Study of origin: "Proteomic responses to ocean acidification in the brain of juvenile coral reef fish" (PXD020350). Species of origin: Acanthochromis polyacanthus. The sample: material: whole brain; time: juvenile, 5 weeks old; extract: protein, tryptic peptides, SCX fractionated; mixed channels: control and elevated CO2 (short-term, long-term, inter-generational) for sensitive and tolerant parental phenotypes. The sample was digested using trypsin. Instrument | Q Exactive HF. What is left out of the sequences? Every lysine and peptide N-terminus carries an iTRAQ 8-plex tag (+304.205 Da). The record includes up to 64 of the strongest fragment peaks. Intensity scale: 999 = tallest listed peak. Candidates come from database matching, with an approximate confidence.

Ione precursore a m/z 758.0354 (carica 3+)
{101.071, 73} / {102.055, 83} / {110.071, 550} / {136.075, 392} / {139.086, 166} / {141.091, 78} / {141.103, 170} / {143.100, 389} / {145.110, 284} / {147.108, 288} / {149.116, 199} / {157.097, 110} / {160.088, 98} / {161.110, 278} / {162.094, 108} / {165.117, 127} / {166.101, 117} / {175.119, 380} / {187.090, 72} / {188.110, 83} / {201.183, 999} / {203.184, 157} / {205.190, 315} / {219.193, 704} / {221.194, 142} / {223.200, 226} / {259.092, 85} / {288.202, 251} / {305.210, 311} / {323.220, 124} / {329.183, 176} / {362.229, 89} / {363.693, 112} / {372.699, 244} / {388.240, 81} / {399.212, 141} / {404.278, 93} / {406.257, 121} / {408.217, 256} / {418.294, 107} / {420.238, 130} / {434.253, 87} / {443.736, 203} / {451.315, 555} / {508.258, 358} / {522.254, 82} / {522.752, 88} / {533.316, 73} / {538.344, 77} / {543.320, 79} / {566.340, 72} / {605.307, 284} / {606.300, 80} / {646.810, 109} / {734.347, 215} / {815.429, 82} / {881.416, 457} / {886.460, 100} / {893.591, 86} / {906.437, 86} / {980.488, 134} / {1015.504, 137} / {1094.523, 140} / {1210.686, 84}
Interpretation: THNSAAEYNVFEGMELR (0.99)
Modifications: only the fixed ones
Elemental formula: C91[13C]7H150N27[15N]O32S
Precursor error: -2.3 ppm
Backbone bonds with an ion: 14 of 16
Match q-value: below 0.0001
Observed mass: 2271.084 Da
Order not fixed by the main ion series: G13-E15
Explained peaks: {"110.071": "imm(H)", "881.416": "y(7)", "136.075": "imm(Y)", "175.119": "y(1)", "508.258": "b(7)++", "305.210": "intact tag", "605.307": "y(5)", "408.217": "b(5)++", "288.202": "y(2)", "372.699": "b(4)++", "734.347": "y(6)", "443.736": "b(6)++", "329.183": "b(3)++", "399.212": "b(5)-H2O++", "1094.523": "y(9)", "1015.504": "b(7)", "980.488": "y(8)", "406.257": "b(1)", "363.693": "b(4)-H2O++", "646.810": "b(9)++", "886.460": "b(6)", "102.055": "imm(E)", "815.429": "b(5)", "543.320": "b(2)"}